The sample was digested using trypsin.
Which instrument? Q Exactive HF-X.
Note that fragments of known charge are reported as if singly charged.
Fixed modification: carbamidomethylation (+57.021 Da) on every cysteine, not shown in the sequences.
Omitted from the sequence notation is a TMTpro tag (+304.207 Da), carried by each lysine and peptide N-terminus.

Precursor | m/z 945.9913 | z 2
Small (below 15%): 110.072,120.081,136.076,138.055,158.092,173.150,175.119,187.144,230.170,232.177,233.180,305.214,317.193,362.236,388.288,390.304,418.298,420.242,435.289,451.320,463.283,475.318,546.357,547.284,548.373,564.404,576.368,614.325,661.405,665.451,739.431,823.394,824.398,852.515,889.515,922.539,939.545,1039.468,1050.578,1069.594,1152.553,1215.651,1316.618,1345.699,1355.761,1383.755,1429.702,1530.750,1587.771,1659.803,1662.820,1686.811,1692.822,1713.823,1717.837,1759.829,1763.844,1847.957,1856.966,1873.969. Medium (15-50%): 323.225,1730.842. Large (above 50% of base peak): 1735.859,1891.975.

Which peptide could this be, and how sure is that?
GTLYISEFETEAAR
Estimated confidence: confident
Competing matches: none close

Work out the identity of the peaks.
120.08 immonium F, 136.08 immonium Y, 158.09 y1-NH3, 175.12 y1, 305.21 intact tag, 317.19 y3, 362.24 b1, 435.29 a2, 463.28 b2, 547.28 y5, 548.37 a3, 576.37 b3, 739.43 b4, 823.39 y7, 852.52 b5, 939.55 b6, 1039.47 y9, 1050.58 b7-H2O, 1152.55 y10, 1215.65 b8

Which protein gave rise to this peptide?
Decapping nuclease (DXO, A0A9F2R6L2), residues 165 to 178.

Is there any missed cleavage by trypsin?
No site was missed.

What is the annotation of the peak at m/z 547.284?
Peak at m/z 547.284, assigned y5: the last 5 residues (TEAAR), charge 1+.

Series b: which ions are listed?
b1, b2, b3, b4, b5, b6 and b8.